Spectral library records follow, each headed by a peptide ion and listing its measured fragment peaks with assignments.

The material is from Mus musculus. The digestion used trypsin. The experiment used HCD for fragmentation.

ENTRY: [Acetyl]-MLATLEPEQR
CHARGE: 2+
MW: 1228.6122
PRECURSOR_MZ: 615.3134
86.097 → 89 <Imm-L/I>
101.071 → 12 <Imm-Q>
102.055 → 12 <Imm-E>
102.091 → 8
110.071 → 33
120.081 → 56
123.117 → 59
129.102 → 55
130.065 → 9
130.086 → 17
136.076 → 38
143.094 → 18
145.049 → 12
147.112 → 26
159.091 → 54
166.159 → 14
171.113 → 10
173.128 → 10
174.058 → 14 <b(1)>
175.119 → 51 <y(1)>
183.149 → 10
185.164 → 11
187.143 → 9
195.149 → 28
197.128 → 10
199.180 → 15
201.123 → 15
202.107 → 88
211.143 → 9
215.138 → 8
227.175 → 9
245.150 → 11
251.149 → 10
259.147 → 100 <a(2)>
272.169 → 8
284.187 → 24
284.683 → 35
285.183 → 40
287.142 → 69 <b(2)>
294.180 → 9
303.175 → 19 <y(2)>
325.721 → 16
330.183 → 11 <a(3)>
345.155 → 15
358.178 → 24 <b(3)>
384.734 → 10
401.286 → 12
426.270 → 12
441.215 → 23 <b(4)-H2O>
459.226 → 9 <b(4)>
485.285 → 30
526.320 → 9
529.271 → 53 <y(4)>
567.362 → 12
583.316 → 17
658.313 → 27 <y(5)>
735.381 → 17
736.383 → 39
771.401 → 27 <y(6)>
872.446 → 60 <y(7)>
884.446 → 13
925.462 → 10
943.484 → 57 <y(8)>
944.476 → 20
//
Conf.: strong